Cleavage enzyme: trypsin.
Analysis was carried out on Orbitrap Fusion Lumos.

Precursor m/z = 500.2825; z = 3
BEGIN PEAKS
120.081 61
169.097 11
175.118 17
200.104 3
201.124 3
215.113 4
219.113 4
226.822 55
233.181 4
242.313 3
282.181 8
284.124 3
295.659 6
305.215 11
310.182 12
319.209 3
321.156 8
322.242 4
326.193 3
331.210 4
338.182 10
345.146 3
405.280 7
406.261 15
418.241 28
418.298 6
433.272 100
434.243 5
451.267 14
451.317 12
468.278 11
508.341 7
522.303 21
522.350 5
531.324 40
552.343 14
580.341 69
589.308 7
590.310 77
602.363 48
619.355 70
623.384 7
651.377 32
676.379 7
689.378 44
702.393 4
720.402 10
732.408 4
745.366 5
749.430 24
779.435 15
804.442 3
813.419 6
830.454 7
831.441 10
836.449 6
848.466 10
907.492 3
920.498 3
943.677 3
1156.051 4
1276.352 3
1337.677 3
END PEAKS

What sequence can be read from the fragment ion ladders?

The 3+ precursor at m/z 500.2825 corresponds to a neutral mass of 1497.826 Da.

y ladder from the C-terminus, baseline water + proton = 19.018:
y1 175.118: +156.100 = R
y2 338.182: +163.064 = Y
y3 451.267: +113.085 = L/I
y4 522.303: +71.036 = A
y5 619.355: +97.052 = P
y6 720.402: +101.047 = T
y7 848.466: +128.064 = Q
From the last y ion to the whole peptide (MH+): 650.37 = an unassigned stretch

b series (read from the N-terminus; start 1.007, a proton):
b1 433.272: +432.265 = Q with the terminal +304.21
b2 580.341: +147.069 = F
b3 651.377: +71.036 = A
b4 779.435: +128.058 = Q

The matched sequence, [+304.2071]-QFAQTPALYR, has a theoretical mass of 1497.826 Da. Note that the steps do not separate L from I.

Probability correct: 99%
Ion assignments: 175.118 = y1 +R | 338.182 = y2 +Y | 451.267 = y3 +L | 522.303 = y4 +A | 619.355 = y5 +P | 310.182 = y5++ | 720.402 = y6 +T | 848.466 = y7 +Q | 433.272 = b1 +[+304.2071]-Q | 580.341 = b2 +F | 651.377 = b3 +A | 779.435 = b4 +Q | 321.156 = y2-NH3 | 434.243 = y3-NH3 | 702.393 = y6-H2O | 830.454 = y7-H2O | 831.441 = y7-NH3 | 405.280 = a1 | 552.343 = a2 | 623.384 = a3 | 169.097 = PA internal | 200.104 = AQ internal | 219.113 = FA internal | 282.181 = PAL internal | 120.081 = Imm-F | 305.215 = intact tag